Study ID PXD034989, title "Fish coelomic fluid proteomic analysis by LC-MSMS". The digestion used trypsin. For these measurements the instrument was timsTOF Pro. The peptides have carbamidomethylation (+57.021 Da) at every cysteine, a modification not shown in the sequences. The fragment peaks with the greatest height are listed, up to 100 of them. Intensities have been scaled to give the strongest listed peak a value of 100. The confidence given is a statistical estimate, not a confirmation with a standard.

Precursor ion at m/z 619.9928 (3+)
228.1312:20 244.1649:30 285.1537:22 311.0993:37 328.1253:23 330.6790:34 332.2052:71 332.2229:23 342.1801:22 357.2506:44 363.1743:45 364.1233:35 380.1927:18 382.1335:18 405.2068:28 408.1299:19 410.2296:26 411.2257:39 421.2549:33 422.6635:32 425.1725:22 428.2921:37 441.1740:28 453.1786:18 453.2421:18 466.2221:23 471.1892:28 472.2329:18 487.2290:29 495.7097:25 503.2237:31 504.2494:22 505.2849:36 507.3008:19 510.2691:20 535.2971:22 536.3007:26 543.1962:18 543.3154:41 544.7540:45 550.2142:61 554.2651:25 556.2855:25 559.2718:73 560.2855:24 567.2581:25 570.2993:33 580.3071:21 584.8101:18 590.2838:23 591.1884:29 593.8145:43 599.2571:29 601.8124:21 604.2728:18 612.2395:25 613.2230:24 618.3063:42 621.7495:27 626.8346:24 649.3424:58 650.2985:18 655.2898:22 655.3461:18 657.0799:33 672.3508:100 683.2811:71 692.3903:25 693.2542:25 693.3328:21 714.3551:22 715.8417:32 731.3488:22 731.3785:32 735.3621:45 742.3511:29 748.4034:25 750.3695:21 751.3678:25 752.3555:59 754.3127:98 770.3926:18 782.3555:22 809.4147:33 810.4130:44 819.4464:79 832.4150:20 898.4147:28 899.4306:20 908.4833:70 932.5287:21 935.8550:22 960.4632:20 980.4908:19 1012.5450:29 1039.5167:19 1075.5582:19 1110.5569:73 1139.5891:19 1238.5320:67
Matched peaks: 285.1537 VAN internal, 332.2052 b3-H2O+, 357.2506 y3+, 364.1233 HED-H2O internal, 382.1335 HED internal, 405.2068 y7++, 410.2296 b8++, 421.2549 b4+, 428.2921 y4+, 507.3008 a5+, 535.2971 b5+, 543.3154 y5+, 584.8101 b11-H2O++, 593.8145 b11++, 649.3424 b6+, 672.3508 y6+, 715.8417 b13++, 731.3785 b7-NH3+, 742.3511 b14-H2O++, 748.4034 b7+, 751.3678 b14++, 809.4147 y7+, 819.4464 b8+, 908.4833 y8+, 1039.5167 y9+, 1110.5569 y10+
Rank 1: HLVANNVAMVHEDAPLK
Certainty: high, 99%
Not ruled out: none found
Mods: none; Elemental formula: C81H132N24O24S; Theoretical neutral mass: 1856.9567 Da; Error: -0.1 ppm; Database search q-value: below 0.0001; Residues the ladder does not order: H1-A4, P15-K17